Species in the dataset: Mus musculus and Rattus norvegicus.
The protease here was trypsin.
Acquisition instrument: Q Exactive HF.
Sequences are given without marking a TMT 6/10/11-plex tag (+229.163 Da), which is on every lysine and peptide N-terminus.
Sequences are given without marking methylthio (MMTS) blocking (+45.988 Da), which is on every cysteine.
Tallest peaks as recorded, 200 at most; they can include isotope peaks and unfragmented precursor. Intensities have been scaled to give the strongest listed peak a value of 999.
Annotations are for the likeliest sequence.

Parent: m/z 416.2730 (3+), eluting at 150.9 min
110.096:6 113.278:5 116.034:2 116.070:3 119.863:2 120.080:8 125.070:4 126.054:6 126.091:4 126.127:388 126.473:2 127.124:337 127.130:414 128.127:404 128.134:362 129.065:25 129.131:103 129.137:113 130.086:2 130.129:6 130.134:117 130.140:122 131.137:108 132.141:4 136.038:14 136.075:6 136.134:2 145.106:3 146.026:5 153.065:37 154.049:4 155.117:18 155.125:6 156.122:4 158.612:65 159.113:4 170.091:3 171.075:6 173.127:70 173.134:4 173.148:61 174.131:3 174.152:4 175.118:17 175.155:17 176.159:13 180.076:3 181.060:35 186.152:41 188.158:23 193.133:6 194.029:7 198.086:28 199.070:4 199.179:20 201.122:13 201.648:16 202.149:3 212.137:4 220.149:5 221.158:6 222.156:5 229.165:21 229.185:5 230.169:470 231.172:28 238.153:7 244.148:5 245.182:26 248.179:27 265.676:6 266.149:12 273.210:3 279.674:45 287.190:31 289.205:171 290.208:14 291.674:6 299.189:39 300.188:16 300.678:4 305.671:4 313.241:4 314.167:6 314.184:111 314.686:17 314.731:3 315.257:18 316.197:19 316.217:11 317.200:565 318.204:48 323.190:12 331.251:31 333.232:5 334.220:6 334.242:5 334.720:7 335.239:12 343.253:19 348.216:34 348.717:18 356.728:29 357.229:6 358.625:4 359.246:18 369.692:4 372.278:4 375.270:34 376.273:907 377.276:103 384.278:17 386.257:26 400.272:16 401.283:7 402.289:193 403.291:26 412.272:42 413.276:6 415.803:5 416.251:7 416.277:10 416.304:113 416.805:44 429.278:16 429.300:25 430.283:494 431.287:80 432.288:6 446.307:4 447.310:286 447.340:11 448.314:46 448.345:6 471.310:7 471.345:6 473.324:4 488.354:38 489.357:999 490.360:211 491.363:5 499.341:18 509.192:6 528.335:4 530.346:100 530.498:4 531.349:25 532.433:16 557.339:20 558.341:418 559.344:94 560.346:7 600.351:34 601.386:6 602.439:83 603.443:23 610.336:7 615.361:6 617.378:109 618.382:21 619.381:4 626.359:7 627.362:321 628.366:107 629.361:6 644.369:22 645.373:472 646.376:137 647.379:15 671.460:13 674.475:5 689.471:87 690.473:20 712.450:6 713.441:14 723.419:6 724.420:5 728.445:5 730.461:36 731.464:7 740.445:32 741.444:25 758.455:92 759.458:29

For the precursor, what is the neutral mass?
In daltons, 1245.797, from (m/z − 1.00728) × 3.

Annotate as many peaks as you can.
y2 = 489.357, y1 = 376.273, b1 = 317.200, b2 = 430.283, b4 = 645.373, tag ion = 230.169, b3 = 558.341, tag reporter = 127.130, tag reporter = 128.127, tag reporter = 126.127, tag reporter = 128.134, tag reporter = 127.124, b4-H2O = 627.362, y2 M+1 = 490.360, a2 = 402.289, a1 = 289.205, b4 M+1 = 646.376, tag reporter = 130.140, tag reporter = 130.134, tag reporter = 129.137, a4 = 617.378, tag reporter = 131.137, b4-H2O M+1 = 628.366, tag reporter = 129.131, y1 M+1 = 377.276, a3 = 530.346, b3 M+1 = 559.344, b5 = 758.455, y4 = 689.471, y3 = 602.439, b2 M+1 = 431.287, SL-CO internal = 173.127, b1 M+1 = 318.204, b2-H2O = 412.272, a5 = 730.461, b5-H2O = 740.445, b5 M+1 = 759.458, tag ion M+1 = 231.172, a2 M+1 = 403.291, y2^2 = 245.182, b5-H2O M+1 = 741.444, a3 M+1 = 531.349, y3 M+1 = 603.443, a4 M+1 = 618.382, y4 M+1 = 690.473, y1-NH3 = 359.246, b4 M+2 = 647.379, a1 M+1 = 290.208, y4-H2O = 671.460, SL internal = 201.122, b3 M+2 = 560.346, a5 M+1 = 731.464, y2-H2O = 471.345, tag reporter = 130.129, b2-H2O M+1 = 413.276, b2 M+2 = 432.288, y2 M+2 = 491.363, a4 M+2 = 619.381, tag reporter M+1 = 132.141, SL-CO internal M+1 = 174.131

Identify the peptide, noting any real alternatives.
SLQSLLK
Reliability: 0.98